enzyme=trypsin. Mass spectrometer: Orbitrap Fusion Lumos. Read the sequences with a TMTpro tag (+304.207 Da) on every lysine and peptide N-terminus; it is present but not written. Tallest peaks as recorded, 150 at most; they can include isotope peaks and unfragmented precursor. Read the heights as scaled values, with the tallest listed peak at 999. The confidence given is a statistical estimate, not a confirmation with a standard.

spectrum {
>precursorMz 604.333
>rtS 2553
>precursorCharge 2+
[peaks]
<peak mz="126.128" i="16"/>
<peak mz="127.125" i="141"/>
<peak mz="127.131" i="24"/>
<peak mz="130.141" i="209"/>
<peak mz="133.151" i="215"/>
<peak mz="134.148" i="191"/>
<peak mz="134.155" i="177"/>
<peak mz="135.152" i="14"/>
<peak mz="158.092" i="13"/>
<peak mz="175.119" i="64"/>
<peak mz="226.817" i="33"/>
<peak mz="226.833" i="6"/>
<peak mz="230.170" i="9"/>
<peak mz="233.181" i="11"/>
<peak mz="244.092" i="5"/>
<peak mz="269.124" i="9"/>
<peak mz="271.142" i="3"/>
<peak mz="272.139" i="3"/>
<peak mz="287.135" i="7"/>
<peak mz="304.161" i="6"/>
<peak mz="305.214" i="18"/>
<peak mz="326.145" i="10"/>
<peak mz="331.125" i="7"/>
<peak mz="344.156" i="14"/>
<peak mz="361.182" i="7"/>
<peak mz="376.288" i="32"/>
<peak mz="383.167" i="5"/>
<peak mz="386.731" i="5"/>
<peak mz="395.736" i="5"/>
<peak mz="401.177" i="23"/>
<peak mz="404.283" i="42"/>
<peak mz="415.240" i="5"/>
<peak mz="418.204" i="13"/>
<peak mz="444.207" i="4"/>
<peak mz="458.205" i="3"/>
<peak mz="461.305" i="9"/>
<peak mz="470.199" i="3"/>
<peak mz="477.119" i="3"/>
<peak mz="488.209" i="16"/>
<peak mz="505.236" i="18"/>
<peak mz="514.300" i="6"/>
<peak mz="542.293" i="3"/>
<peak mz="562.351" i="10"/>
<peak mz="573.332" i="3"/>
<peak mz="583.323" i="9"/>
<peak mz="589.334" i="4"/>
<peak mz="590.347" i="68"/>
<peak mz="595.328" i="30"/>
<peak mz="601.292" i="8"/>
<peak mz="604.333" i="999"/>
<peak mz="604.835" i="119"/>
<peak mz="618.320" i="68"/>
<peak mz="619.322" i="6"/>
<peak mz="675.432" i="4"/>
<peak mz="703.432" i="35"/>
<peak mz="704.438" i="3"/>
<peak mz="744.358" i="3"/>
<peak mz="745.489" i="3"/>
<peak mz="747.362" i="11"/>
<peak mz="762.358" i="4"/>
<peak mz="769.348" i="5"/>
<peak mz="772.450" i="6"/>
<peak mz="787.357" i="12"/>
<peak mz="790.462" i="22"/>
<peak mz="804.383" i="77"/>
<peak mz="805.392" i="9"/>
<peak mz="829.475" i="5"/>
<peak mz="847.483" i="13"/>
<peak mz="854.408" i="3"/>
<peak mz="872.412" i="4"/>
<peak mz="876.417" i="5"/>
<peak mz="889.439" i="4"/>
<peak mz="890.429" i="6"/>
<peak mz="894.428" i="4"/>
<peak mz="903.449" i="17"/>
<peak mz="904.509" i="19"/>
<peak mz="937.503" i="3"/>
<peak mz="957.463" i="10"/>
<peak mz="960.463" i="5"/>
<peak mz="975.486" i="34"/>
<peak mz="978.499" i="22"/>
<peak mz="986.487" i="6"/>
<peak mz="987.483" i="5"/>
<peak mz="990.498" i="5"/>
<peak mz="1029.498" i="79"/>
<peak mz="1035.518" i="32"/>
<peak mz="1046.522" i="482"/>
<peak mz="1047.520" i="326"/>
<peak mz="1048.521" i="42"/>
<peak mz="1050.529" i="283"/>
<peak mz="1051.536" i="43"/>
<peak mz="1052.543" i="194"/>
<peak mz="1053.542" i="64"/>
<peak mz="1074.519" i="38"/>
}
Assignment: VGELSGGER
Estimated confidence: 0.99
Modified residues: only the fixed ones | Formula: C44[13C]7H87N13[15N]2O18 | Monoisotopic mass: 1206.6529 Da | Share of listed intensity explained: 60% | Order not shown by the fragments: none
Peaks accounted for: y1 (175.119), y2 (304.161), y3 (361.182), y4 (418.204), y5 (505.236), y6 (618.320), y7 (747.362), y8 (804.383), b1 (404.283), b2 (461.305), b3 (590.347), b4 (703.432), b5 (790.462), b6 (847.483), b7 (904.509), y1-NH3 (158.092), y2-NH3 (287.135), y3-NH3 (344.156), y4-NH3 (401.177), y5-NH3 (488.209), y6-NH3 (601.292), y8-NH3 (787.357), b5-H2O (772.450), b6-H2O (829.475), a1 (376.288), a3 (562.351), a4 (675.432), precursor-H2O++ (595.328), precursor++ (604.333), int(GGE) (244.092), int(SGGE) (331.125), intact tag (305.214), tag reporter (126.128), tag reporter (127.125), tag reporter (127.131), tag reporter (130.141), tag reporter (133.151), tag reporter (134.148), tag reporter (134.155), tag reporter (135.152), precursor++ isotope (604.835), y6 isotope (619.322), b4 isotope (704.438), y8 isotope (805.392)